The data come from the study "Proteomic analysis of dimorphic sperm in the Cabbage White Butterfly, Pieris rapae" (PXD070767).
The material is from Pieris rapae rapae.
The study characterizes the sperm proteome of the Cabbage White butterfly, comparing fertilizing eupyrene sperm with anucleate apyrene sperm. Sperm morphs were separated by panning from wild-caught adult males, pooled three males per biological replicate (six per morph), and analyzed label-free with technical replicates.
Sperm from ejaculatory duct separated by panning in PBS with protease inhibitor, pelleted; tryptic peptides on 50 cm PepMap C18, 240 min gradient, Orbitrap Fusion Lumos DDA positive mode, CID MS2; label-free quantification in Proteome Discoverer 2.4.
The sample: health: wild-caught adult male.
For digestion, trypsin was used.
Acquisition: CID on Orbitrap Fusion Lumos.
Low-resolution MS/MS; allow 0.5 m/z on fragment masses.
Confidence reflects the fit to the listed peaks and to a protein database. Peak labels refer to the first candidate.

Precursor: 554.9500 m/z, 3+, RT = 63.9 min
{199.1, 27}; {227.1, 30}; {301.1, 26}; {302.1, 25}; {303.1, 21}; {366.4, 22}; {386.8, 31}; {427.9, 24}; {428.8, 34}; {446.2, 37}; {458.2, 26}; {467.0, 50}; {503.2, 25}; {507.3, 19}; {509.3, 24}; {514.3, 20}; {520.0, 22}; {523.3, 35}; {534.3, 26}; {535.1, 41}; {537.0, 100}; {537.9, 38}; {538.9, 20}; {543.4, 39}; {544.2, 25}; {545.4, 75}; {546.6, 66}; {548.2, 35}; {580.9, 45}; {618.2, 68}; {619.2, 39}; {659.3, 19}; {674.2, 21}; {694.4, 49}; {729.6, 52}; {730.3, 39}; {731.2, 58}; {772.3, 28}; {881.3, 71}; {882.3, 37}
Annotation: 503.2 (y4) | 618.2 (y5 +D) | 731.2 (y6 +L) | 366.4 (y6++) | 446.2 (y7++ +C[+57.0215]) | 659.3 (b6) | 772.3 (b7 +L) | 386.8 (b7++) | 467.0 (b8++ +C[+57.0215]) | 523.3 (b9++ +L) | 580.9 (b10++ +D) | 514.3 (b9-H2O++)
Candidates: {"FRNPSGLC[+57.0215]LDSLQR": "99%"}
Mods: carbamidomethylation on C8
Molecular formula: C70H115N23O22S
Theoretical neutral mass: 1661.8308 Da
Precursor error: -1.6 ppm
Matched intensity: 29%